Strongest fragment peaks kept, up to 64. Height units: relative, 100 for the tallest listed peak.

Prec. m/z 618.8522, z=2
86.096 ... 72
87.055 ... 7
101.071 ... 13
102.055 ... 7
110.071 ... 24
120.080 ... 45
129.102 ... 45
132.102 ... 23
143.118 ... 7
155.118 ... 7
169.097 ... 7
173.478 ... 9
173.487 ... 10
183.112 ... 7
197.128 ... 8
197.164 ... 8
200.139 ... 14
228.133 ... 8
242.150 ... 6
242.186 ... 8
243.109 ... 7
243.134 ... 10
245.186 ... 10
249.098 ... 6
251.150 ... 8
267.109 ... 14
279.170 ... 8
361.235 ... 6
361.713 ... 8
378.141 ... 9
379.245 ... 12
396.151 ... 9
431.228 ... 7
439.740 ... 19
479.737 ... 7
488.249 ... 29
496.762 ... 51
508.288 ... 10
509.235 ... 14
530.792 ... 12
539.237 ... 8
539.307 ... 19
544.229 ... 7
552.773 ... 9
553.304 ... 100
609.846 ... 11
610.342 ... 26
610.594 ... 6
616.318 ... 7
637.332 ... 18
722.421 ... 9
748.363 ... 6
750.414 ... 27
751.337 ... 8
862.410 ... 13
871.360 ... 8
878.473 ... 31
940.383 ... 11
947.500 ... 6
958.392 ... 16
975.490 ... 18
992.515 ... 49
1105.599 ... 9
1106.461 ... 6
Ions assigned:
86.096: imm L/I
87.055: imm N
101.071: imm Q
102.055: imm E
110.071: imm H
132.102: y1
200.139: int(NL-CO)
228.133: int(NL)
242.150: int(IQ)
242.186: b2
243.109: int(QN)
243.134: int(EI)
245.186: y2
249.098: int(HE-H2O)
251.150: int(LH)
267.109: int(HE)
361.235: b3-H2O
378.141: int(HEE-H2O)
379.245: b3
396.151: int(HEE)
431.228: b7-NH3++
439.740: b7++
488.249: b8-NH3++
496.762: b8++
508.288: b4
509.235: int(LHEE)
553.304: b9++
609.846: prec-H2O++
610.342: prec-NH3++
637.332: b5
722.421: a6
750.414: b6
878.473: b7
975.490: b8-NH3
992.515: b8
1105.599: b9
Leading candidate: KLHEEIQNLI
Match probability: 99%
Theoretical neutral mass: 1235.6874 Da
Precursor error: +2.0 ppm
Share of listed intensity explained: 69%
Species: Homo sapiens
Precursor neutral mass: 1235.690 Da

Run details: Species: Homo sapiens. The sample: run type: fraction series; strain: SK-N-MC expressing HLA-A*02:01; material: cells; health: Ewing sarcoma; treatment: interferon gamma; dose: 100 IU/mL; time: 24 h; extract: HLA class I peptides (bb7.2 immunoprecipitation); fraction: 3. Keep in mind that nobody digested this sample with a protease before measuring it. Fragmentation was carried out by HCD, with Orbitrap Fusion as the instrument.